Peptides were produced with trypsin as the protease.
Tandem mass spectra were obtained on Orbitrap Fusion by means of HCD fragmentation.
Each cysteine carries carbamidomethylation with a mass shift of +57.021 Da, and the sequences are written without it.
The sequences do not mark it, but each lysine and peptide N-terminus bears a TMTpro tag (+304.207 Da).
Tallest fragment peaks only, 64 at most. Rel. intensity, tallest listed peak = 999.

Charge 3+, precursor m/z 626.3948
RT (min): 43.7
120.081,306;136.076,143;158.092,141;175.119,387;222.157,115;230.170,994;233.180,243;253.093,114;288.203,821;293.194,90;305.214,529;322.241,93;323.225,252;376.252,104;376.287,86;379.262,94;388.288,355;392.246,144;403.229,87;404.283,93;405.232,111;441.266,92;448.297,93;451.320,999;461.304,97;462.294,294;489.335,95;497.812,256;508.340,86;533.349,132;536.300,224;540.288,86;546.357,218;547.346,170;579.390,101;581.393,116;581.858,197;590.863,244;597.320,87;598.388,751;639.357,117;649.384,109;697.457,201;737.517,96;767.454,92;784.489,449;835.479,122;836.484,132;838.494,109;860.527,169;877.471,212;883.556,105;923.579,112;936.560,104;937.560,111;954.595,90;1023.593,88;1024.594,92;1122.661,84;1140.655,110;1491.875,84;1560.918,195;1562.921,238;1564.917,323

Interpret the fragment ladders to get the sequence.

Given a precursor m/z of 626.3948 and a charge of 3+, the neutral mass equals 1876.163 Da.

Reading from the C-terminal end, the y series starts at water plus a proton (19.018):
y1 451.320: +432.302 = K(+304.21)
y2 598.388: +147.068 = F
y3 697.457: +99.069 = V
y4 784.489: +87.032 = S
y5 883.556: +99.067 = V
y6 954.595: +71.039 = A
y? 1140.655: +186.060 = a gap, perhaps W, or A + D, or E + G
Remainder from the last y ion to MH+: 736.51 = K(+304.21) with the terminal +304.21

b series (read from the N-terminus; start 1.007, a proton):
b1 737.517: +736.510 = K(+304.21) with the terminal +304.21
b? 923.579: +186.062 = a gap, perhaps W, or A + D, or E + G

Reading, N- to C-terminus: K<186.062>AVSVFK (unresolved stretches are given as masses).

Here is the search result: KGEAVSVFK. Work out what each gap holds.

GE weighs 186.064, for the gap of 186.062.
Its calculated mass is 1876.160 Da, and the precursor gives 1876.163.

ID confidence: high, 99%
What each peak is:
120.081 → F immonium
305.214 → cleaved tag
451.320 → y1
462.294 → b3 2+
497.812 → b4 2+
547.346 → b5 2+
581.858 → b6-H2O 2+
590.863 → b6 2+
598.388 → y2
697.457 → y3
737.517 → b1
767.454 → y4-NH3
784.489 → y4
883.556 → y5
923.579 → b3
937.560 → y6-NH3
954.595 → y6
1140.655 → y8